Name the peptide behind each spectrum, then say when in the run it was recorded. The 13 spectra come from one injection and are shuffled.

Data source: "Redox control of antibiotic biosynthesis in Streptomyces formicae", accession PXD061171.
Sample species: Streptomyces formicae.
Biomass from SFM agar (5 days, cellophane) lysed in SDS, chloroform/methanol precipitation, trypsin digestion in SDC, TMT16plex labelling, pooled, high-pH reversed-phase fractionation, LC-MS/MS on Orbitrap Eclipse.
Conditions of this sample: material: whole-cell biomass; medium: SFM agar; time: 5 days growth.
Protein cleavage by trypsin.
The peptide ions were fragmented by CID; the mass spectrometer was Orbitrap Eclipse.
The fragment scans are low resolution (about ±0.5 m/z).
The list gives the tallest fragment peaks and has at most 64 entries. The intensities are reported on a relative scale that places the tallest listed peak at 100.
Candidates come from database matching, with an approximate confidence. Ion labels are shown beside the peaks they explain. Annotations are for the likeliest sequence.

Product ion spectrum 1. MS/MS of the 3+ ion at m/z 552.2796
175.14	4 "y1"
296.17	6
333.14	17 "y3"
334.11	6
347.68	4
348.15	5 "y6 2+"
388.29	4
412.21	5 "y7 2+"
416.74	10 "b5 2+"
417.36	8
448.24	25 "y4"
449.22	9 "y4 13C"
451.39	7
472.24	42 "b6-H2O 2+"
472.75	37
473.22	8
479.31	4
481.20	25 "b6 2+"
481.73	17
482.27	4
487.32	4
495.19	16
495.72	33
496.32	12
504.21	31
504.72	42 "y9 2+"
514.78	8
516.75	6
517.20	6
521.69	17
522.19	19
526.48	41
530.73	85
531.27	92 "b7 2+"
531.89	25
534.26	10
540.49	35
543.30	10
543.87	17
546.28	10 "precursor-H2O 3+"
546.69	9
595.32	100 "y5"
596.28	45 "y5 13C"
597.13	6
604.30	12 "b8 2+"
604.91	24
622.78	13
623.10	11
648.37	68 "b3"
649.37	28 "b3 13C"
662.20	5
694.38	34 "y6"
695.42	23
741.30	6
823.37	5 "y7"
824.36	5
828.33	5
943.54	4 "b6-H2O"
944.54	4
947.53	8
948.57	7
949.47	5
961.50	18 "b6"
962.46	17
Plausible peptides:
1. [TMTpro]-DLDPSEVFDGTR, very high
RT: 71.4 min

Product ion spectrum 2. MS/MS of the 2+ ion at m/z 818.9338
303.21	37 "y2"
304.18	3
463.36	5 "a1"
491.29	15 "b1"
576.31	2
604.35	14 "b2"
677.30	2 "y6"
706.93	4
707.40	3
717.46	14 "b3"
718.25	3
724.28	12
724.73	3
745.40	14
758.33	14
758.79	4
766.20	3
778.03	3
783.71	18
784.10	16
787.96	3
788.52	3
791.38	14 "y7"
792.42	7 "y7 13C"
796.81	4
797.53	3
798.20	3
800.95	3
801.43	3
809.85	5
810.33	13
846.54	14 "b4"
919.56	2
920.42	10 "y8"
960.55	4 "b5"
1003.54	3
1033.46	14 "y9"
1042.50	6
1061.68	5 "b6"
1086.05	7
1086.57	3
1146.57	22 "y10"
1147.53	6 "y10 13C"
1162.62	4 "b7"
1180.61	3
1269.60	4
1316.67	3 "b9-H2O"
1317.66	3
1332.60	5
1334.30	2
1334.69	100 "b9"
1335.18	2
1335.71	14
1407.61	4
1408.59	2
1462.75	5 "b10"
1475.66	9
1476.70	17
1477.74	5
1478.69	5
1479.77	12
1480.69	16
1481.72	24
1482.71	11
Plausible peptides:
1. [TMTpro]-WLLENTTGDQR, very high
RT: 75.6 min

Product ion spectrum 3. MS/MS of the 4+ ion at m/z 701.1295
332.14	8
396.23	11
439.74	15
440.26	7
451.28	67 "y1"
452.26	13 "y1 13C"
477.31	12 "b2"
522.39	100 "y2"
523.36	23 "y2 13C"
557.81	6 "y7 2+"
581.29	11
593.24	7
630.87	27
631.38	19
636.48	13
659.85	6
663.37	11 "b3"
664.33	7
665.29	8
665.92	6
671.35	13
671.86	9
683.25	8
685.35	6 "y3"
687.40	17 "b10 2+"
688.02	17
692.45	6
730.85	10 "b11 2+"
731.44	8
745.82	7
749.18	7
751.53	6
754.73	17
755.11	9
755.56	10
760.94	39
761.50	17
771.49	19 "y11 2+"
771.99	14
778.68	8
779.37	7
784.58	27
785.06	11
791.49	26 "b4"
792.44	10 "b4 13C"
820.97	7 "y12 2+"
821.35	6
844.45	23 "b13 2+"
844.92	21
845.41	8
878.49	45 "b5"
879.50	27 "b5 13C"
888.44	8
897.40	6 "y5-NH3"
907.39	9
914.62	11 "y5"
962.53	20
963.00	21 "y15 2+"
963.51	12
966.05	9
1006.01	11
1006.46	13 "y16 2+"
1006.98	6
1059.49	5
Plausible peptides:
1. [TMTpro]-TAWQSPGEVLSNLSLDNYAK[TMTpro], very high
RT: 95.5 min

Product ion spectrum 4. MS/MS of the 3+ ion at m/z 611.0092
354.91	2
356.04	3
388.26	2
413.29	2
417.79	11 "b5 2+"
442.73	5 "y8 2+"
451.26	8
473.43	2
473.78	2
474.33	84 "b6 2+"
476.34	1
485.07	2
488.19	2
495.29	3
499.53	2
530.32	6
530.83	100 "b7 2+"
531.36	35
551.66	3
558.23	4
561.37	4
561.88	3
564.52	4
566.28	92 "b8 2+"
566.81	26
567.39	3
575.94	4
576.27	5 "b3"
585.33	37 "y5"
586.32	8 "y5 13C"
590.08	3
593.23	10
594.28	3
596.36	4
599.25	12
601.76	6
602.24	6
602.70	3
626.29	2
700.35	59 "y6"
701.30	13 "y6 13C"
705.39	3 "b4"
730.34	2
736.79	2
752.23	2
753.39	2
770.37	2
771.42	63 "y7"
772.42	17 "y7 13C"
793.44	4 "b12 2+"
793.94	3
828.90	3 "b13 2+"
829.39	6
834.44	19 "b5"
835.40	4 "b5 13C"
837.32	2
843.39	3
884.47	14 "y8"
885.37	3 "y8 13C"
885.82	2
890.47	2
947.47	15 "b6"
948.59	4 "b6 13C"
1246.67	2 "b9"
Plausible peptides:
1. [TMTpro]-GTLEELLADPELAR, very high
RT: 92.1 min

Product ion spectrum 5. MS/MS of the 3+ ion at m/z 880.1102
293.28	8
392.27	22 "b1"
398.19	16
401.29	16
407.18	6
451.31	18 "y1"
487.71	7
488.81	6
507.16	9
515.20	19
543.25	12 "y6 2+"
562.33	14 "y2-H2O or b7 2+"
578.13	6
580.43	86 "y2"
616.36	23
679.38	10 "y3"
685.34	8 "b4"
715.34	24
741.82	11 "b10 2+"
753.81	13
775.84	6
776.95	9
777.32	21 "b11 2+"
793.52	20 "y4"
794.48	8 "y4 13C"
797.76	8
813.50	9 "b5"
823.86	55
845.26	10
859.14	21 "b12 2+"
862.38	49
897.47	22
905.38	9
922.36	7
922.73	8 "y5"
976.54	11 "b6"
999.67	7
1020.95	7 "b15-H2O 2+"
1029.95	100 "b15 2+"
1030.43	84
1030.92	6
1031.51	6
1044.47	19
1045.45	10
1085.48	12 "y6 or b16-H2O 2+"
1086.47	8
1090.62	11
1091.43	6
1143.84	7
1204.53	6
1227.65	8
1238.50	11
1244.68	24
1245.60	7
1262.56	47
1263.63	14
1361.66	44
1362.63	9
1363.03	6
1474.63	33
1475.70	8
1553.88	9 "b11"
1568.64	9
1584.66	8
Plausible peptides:
1. [TMTpro]-SPPVQYFDDEAYENVEK[TMTpro], very high
RT: 75.4 min

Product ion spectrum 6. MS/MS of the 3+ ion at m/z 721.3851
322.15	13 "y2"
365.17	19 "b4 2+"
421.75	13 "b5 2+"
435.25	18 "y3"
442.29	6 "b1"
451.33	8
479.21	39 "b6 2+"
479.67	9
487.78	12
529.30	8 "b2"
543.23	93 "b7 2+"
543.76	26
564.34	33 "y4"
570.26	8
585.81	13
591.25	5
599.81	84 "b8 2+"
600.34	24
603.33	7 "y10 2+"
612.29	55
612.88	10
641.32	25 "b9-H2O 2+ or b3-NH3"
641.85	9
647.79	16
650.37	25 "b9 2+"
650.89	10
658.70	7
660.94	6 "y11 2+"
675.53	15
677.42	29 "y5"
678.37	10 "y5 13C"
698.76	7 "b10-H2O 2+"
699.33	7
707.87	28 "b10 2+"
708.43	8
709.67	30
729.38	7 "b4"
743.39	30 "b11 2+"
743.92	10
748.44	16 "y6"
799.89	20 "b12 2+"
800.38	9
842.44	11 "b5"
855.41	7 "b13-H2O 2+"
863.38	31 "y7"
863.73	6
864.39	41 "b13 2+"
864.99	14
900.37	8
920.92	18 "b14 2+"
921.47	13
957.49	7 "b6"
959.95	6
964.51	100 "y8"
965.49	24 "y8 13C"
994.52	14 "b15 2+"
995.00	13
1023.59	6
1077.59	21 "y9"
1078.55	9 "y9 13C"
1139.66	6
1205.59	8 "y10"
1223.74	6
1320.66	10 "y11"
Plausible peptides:
1. [TMTpro]-HSEALDQLTDALEIFR, very high
RT: 98.3 min

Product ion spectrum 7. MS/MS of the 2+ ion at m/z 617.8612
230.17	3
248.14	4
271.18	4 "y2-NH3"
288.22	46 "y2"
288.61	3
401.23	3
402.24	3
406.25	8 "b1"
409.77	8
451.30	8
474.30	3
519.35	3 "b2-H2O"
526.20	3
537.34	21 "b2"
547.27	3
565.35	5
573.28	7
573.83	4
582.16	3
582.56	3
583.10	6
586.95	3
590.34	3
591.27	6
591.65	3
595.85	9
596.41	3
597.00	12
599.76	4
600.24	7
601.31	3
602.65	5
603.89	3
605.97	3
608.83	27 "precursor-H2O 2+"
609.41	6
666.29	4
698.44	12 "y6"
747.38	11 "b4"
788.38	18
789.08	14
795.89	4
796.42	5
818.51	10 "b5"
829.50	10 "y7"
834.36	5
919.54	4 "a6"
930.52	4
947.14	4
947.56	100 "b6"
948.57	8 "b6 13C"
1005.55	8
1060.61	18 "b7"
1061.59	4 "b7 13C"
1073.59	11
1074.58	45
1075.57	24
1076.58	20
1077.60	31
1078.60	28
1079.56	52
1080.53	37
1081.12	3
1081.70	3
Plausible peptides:
1. [TMTpro]-TMPLAELR, very high
RT: 72.0 min

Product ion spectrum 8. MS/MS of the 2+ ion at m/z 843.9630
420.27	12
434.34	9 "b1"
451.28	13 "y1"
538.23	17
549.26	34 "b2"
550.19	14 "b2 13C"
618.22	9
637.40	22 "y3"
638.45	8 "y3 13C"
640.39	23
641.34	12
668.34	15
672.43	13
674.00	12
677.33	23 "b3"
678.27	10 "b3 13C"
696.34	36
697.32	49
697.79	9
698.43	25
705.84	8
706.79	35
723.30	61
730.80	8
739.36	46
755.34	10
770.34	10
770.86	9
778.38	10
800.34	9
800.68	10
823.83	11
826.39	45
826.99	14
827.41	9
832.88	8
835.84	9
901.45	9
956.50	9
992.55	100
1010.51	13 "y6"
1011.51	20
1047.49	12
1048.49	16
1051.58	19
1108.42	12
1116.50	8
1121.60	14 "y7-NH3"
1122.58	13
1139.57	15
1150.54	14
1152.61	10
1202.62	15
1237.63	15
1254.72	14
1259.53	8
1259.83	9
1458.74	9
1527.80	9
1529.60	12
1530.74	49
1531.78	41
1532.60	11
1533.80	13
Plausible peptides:
1. [TMTpro]-EDQPYLGEK[TMTpro], very high
RT: 56.0 min

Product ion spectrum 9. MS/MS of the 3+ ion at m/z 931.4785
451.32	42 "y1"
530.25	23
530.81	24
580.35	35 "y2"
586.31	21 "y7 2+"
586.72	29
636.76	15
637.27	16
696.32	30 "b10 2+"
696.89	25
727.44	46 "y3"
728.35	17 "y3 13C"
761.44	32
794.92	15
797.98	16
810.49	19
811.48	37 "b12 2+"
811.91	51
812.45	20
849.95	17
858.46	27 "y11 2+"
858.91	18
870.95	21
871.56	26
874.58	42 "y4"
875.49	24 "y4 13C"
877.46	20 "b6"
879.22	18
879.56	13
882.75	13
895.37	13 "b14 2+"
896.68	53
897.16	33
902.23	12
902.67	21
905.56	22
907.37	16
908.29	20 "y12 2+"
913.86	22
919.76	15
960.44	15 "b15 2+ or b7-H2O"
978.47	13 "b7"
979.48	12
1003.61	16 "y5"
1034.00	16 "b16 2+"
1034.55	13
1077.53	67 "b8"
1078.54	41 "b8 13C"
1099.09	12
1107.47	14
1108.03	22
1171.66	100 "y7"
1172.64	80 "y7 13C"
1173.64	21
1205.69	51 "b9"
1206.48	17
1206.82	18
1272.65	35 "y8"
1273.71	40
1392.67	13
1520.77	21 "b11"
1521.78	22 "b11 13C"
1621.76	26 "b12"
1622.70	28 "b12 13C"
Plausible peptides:
1. [TMTpro]-DLEGSATVQWETPAEFFEK[TMTpro], very high
RT: 96.4 min

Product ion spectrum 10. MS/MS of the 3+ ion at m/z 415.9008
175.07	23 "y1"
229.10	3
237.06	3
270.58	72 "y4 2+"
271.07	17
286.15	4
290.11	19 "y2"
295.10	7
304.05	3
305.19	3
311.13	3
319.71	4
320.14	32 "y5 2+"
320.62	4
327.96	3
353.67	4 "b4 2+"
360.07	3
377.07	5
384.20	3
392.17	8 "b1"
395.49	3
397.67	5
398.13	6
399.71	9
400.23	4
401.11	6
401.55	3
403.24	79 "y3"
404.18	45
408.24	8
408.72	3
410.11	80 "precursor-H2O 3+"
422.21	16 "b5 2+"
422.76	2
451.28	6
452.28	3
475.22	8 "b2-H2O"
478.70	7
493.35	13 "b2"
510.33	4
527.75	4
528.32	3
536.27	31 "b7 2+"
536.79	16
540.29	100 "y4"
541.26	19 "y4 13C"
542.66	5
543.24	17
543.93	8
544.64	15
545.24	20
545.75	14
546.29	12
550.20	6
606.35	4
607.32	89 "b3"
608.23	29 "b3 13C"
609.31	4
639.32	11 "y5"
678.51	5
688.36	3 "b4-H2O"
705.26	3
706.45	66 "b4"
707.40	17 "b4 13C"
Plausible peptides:
1. [TMTpro]-STNVHIDR, very high
RT: 36.9 min

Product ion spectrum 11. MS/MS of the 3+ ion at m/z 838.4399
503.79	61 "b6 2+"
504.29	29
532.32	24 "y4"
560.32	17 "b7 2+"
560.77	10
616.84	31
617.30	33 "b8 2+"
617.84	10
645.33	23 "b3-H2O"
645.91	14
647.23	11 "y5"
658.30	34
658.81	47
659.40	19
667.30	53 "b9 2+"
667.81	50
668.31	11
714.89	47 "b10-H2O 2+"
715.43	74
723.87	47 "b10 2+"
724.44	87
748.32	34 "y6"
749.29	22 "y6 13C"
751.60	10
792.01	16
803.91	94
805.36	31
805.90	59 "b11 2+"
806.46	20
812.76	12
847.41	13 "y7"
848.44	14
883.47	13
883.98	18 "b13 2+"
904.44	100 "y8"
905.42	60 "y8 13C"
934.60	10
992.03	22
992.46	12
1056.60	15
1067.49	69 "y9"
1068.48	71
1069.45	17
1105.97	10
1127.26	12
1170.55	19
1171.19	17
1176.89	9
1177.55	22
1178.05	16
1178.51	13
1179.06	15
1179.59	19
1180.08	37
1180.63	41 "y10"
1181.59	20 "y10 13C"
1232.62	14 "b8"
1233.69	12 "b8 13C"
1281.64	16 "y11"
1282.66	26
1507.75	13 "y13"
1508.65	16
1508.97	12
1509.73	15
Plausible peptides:
1. [TMTpro]-SRDVEDLLTLYGVTDEVER, very high
RT: 91.0 min

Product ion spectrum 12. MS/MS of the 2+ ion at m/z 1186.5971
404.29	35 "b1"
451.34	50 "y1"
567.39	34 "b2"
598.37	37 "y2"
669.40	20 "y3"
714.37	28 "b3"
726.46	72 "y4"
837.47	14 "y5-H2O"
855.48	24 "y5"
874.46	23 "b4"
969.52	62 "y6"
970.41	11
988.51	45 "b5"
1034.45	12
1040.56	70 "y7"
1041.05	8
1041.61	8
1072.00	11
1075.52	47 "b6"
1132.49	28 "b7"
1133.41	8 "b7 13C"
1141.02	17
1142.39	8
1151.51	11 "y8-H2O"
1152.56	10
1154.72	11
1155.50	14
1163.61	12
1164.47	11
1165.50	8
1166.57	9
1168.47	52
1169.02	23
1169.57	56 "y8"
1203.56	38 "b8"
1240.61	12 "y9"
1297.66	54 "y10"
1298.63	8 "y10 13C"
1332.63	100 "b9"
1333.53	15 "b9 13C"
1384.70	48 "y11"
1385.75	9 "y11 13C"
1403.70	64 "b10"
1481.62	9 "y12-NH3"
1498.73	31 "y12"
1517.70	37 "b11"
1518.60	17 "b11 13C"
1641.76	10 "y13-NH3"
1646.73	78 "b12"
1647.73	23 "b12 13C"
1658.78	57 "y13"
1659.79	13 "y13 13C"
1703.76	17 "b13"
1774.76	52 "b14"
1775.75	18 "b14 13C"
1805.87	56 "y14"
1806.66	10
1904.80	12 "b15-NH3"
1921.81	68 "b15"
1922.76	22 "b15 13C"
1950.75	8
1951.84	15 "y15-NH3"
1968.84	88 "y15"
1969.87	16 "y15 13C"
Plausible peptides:
1. [TMTpro]-VYFC[Carbamidomethyl]NSGAEANEGAFK[TMTpro], very high
RT: 72.7 min

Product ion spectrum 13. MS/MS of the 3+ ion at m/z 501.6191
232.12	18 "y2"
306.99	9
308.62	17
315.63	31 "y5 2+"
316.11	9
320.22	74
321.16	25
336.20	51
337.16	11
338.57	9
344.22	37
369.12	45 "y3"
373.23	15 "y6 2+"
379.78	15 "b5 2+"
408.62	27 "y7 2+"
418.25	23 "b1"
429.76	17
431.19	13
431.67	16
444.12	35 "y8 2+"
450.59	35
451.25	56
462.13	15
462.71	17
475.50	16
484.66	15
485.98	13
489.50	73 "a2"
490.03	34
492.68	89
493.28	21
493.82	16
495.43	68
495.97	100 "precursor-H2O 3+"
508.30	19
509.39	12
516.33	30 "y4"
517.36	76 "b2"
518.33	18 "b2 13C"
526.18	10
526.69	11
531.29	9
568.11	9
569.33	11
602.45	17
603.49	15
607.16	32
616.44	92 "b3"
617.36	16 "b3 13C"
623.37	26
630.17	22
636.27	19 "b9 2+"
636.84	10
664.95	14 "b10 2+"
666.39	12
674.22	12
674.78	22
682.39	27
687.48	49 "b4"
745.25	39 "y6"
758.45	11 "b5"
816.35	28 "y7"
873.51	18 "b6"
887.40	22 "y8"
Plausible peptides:
1. [TMTpro]-IVVAADNFHGR, very high
RT: 59.7 min